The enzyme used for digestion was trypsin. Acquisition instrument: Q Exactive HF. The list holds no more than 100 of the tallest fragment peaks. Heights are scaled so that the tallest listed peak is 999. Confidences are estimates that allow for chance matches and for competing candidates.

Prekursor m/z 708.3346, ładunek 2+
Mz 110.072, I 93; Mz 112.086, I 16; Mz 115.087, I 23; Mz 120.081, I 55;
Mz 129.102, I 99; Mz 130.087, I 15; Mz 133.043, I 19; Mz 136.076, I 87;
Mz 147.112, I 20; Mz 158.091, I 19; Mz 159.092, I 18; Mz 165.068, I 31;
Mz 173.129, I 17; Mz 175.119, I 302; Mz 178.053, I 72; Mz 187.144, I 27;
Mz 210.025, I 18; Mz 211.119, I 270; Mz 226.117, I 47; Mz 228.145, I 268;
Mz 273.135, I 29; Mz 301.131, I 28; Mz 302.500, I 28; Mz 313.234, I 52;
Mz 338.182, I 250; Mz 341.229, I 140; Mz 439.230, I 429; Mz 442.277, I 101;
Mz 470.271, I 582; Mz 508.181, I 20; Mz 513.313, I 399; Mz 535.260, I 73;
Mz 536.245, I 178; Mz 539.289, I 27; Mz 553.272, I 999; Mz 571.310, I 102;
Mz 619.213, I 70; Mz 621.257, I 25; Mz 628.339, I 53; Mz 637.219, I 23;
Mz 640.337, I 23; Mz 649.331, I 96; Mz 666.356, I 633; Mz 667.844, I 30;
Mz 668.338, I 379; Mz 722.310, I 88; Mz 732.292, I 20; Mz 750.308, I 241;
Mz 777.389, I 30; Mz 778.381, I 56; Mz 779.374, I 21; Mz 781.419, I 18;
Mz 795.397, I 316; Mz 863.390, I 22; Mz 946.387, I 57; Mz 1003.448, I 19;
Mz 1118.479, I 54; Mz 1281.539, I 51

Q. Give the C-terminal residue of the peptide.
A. Arginine [R].

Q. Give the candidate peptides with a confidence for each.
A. ARLEC(triox)EINTYR
P(correct): 90%

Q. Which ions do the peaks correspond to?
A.
m/z 175.119: y1
m/z 338.182: y2
m/z 439.230: y3
m/z 553.272: y4
m/z 666.356: y5
m/z 795.397: y6
m/z 946.387: y7
m/z 228.145: b2
m/z 341.229: b3
m/z 470.271: b4
m/z 750.308: b6
m/z 863.390: b7
m/z 158.091: y1-NH3
m/z 535.260: y4-H2O
m/z 536.245: y4-NH3
m/z 649.331: y5-NH3
m/z 777.389: y6-H2O
m/z 211.119: b2-NH3
m/z 732.292: b6-H2O
m/z 313.234: a3
m/z 442.277: a4
m/z 722.310: a6
m/z 112.086: immonium R-NH3
m/z 136.076: immonium Y